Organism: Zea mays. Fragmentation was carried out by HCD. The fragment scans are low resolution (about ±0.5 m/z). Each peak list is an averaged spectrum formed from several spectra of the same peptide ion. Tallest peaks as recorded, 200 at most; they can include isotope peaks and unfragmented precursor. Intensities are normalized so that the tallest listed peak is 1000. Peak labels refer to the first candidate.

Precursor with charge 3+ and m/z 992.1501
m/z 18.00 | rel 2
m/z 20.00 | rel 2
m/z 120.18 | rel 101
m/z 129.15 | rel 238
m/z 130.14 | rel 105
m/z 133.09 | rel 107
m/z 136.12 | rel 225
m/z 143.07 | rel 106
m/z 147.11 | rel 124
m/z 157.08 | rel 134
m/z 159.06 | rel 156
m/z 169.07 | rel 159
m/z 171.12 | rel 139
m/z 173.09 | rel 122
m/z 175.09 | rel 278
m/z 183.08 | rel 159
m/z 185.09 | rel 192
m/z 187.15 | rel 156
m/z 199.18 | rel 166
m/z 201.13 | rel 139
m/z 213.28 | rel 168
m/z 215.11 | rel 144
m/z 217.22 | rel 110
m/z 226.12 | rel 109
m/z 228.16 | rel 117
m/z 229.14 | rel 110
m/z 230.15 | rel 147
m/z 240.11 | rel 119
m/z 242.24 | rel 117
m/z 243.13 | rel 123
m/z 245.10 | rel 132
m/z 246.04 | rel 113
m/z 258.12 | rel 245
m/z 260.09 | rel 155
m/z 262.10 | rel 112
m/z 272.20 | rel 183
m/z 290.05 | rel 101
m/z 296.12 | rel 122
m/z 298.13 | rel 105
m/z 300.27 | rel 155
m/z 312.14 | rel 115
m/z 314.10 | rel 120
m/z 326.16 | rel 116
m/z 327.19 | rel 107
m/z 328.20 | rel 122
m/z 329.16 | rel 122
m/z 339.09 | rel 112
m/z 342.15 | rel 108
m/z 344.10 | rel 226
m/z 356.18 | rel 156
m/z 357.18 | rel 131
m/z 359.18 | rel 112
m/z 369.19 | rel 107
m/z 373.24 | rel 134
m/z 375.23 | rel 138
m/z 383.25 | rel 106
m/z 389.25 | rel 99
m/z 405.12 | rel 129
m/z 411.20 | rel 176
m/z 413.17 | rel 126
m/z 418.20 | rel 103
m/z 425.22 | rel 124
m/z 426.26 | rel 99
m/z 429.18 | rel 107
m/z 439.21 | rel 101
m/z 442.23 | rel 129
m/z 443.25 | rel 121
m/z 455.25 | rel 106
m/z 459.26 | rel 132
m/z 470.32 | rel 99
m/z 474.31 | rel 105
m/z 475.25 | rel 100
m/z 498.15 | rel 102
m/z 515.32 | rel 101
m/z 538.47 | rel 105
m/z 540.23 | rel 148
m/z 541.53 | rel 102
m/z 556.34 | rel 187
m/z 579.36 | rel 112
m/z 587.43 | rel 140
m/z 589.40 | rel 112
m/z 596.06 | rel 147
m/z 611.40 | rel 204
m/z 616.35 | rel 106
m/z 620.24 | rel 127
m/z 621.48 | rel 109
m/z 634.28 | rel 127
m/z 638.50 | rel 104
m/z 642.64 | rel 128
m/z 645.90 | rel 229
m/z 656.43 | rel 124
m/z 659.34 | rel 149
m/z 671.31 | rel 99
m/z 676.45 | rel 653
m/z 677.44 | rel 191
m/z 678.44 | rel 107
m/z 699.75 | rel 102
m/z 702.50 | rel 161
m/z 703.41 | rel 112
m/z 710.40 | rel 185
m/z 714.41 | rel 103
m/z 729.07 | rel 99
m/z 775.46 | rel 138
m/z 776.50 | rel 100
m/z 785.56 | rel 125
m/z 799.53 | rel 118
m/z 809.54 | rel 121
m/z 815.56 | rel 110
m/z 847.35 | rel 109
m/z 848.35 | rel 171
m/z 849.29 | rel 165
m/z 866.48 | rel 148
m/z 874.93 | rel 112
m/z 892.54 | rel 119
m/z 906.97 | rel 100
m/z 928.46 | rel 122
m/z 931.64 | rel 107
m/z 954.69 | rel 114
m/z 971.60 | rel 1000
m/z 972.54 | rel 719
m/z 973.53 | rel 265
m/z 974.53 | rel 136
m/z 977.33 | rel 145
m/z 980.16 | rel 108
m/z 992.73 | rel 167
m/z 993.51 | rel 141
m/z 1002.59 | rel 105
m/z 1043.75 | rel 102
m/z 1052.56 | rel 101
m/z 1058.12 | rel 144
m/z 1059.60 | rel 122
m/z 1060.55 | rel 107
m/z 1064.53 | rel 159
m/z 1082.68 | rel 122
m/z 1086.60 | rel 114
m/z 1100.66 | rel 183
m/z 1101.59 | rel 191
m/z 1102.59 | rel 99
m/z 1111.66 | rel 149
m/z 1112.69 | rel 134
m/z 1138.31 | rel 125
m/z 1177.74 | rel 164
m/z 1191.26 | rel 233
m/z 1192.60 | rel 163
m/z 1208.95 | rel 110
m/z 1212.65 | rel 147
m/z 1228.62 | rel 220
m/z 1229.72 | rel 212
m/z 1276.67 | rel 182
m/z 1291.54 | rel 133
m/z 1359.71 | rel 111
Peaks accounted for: 120.18 (immonium F) | 175.09 (y_1) | 187.15 (a_2) | 215.11 (b_2) | 375.23 (b_3) | 579.36 (y_5) | 659.34 (y_6-NH3) | 676.45 (y_6) | 677.44 (y_6 M+1) | 775.46 (y_7) | 848.35 (b_7) | 892.54 (y_16++) | 971.60 (y_9) | 972.54 (y_9 M+1) | 1002.59 (b_17++) | 1100.66 (y_10) | 1228.62 (y_11) | 1229.72 (y_11 M+1) | 1359.71 (y_12)
Assignment: TLC(cam)EDNDPMDVLVLMQEPVVPGSFLR
Match confidence: 99%
Competing matches: none
Monoisotopic mass: 2973.4286 Da
Protein: Soluble inorganic pyrophosphatase (IPP, O48556)
Location: 96-121
Species: Zea mays
Stretches of unproven order: T1-L2, E4-D7, P8-D10, V11-L14, P18-V19, G22-L25